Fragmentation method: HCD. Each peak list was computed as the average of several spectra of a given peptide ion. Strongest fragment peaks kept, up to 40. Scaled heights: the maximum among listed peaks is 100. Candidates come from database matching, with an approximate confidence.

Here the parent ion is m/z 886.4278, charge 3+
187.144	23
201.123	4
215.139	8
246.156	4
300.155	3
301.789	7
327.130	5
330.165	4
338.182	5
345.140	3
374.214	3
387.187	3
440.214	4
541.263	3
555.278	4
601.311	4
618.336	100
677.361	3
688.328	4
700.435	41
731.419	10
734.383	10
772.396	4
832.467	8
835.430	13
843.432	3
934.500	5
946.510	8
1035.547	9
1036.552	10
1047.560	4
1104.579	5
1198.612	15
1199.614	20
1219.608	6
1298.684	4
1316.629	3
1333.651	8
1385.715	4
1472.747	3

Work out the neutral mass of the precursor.
A neutral mass of 2656.262 Da follows from (m/z − 1.00728) × 3.

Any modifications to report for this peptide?
Yes, report deamidation on N15.

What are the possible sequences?
1. TLDGATFSSETTLNN(deam)GTNTIPFQAR, 98%

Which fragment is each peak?
y2+: 246.16
y3+: 374.21
y5+: 618.34
y6+: 731.42
y7+: 832.47
y8+: 946.51
y9+: 1047.56
y10+: 1104.58
y11+: 1219.61
y12+: 1333.65
b2+: 215.14
b3+: 330.17
b4+: 387.19
y5-NH3+: 601.31
y12-NH3+: 1316.63
b5-H2O+: 440.21
b6-H2O+: 541.26
b7-H2O+: 688.33
a2+: 187.14
int DGAT: 345.14

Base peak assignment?
The ion y5+ gives the peak at m/z 618.336; it corresponds to the last 5 residues (PFQAR), charge 1+.

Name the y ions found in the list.
y2, y3, y5, y6, y7, y8, y9, y10, y11 and y12.